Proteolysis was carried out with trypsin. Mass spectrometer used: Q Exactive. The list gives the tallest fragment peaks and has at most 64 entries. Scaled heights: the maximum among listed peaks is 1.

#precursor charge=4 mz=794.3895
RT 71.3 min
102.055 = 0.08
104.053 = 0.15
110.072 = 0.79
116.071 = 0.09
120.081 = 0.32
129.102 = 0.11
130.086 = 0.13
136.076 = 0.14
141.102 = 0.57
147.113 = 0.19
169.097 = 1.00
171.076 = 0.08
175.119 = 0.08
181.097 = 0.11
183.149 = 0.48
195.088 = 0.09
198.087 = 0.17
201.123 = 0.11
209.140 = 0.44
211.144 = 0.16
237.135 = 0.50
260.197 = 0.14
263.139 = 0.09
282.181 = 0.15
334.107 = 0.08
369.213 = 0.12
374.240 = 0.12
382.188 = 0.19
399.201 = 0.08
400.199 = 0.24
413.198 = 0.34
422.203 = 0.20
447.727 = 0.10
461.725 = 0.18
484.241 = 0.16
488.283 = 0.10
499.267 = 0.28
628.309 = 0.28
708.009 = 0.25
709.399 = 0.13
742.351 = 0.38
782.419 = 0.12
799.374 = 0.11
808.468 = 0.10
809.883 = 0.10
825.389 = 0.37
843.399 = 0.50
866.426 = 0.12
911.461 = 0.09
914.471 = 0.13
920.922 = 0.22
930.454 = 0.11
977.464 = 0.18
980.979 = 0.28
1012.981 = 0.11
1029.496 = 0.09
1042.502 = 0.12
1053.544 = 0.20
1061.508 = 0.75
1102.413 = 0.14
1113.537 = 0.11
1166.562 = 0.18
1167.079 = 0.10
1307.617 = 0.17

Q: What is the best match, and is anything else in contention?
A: HVYVENTPLPAISDMSIGHAMEFFNNLK
Assignment confidence: very strong

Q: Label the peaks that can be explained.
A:
169.097	int(PA)
110.072	immonium H
1061.508	y19++
141.102	int(PA-CO)
843.399	b7
237.135	b2
183.149	int(PL-CO)
209.140	a2
742.351	b6
825.389	b7-H2O
413.198	b7-H2O++
120.081	immonium F
628.309	b5
499.267	b4
708.009	y19+++
400.199	b3
920.922	y16++
1053.544	b9
422.203	b7++
382.188	b3-H2O
147.113	y1
461.725	b8-H2O++
977.464	y17++
1307.617	y11
484.241	int(PAISD)
211.144	int(PL)
282.181	int(LPA)
104.053	immonium M
260.197	y2
136.076	immonium Y
130.086	y1-NH3
782.419	y6
374.240	y3
369.213	int(PAIS)
1042.502	y8
201.123	int(IS)
1113.537	y9
129.102	y1-H2O
1012.981	y18++
488.283	y4
911.461	y7
195.088	int(GH)
263.139	int(VY)
102.055	immonium E
334.107	int(SDM)